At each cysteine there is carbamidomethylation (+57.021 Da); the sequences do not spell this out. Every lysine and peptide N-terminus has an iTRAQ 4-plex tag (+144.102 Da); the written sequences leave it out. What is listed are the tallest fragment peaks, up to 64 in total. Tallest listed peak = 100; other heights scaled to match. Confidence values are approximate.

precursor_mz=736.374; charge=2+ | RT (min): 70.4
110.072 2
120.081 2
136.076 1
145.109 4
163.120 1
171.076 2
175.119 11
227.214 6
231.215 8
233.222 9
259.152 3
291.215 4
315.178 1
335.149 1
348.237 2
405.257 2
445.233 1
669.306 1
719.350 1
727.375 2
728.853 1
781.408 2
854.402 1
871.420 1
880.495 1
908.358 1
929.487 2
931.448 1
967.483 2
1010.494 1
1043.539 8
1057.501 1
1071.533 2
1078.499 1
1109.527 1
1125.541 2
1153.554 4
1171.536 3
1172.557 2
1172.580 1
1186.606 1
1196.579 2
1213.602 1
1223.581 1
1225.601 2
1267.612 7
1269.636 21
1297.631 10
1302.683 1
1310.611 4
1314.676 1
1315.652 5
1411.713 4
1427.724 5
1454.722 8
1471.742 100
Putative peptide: unassigned

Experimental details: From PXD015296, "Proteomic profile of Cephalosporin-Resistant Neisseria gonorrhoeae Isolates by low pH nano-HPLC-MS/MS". The sample is from Neisseria gonorrhoeae. The sample: material: cells; medium: GC agar; time: 20 h growth; extract: whole-cell lysate, tryptic peptides; itraq channels: reference strain ATCC 49226 (114) and three cephalosporin-resistant clinical isolates (115, 116, 117). The protease here was trypsin. The peptides were measured on Q Exactive.